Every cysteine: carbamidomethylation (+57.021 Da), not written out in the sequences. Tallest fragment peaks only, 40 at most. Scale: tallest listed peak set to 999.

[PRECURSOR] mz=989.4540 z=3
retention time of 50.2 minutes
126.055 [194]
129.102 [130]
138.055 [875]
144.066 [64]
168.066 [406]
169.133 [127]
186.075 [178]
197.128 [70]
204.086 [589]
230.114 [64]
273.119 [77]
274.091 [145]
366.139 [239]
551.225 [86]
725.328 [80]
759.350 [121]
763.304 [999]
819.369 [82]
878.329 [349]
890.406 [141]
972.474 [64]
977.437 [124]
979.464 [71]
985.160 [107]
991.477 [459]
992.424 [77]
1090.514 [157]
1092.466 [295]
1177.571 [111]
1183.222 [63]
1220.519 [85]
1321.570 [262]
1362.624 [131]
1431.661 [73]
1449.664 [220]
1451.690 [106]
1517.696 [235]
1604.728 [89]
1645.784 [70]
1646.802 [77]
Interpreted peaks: [(551.225, "y4"), (763.304, "y6"), (878.329, "y7"), (1092.466, "y9"), (1220.519, "y10"), (1321.570, "y11"), (1517.696, "y13"), (759.350, "y13^2"), (1604.728, "y14"), (819.369, "b8"), (890.406, "b9"), (977.437, "b10"), (1090.514, "b11"), (1362.624, "b14"), (1449.664, "b15"), (725.328, "b15^2"), (1645.784, "b17"), (1431.661, "b15-18"), (979.464, "b20-18^2"), (169.133, "internal-PV-28"), (197.128, "internal-PV"), (230.114, "internal-TQ"), (273.119, "internal-SGQ"), (1646.802, "b17 isotope")]
Top candidate: KAGSVSCEASLSGQSPVTQTLDPDRCSE, very likely, 90%
Formula: C118H196N36O49S2
Precursor error: +0.3 ppm
Bond coverage: 12 of 27
Neutral mass: 2965.340 Da

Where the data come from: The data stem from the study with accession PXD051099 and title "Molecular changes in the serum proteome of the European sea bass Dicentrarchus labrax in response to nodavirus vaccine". Derived from Dicentrarchus labrax. Conditions of this sample: material: blood serum. Digested with trypsin. Source instrument: Orbitrap Exploris 480.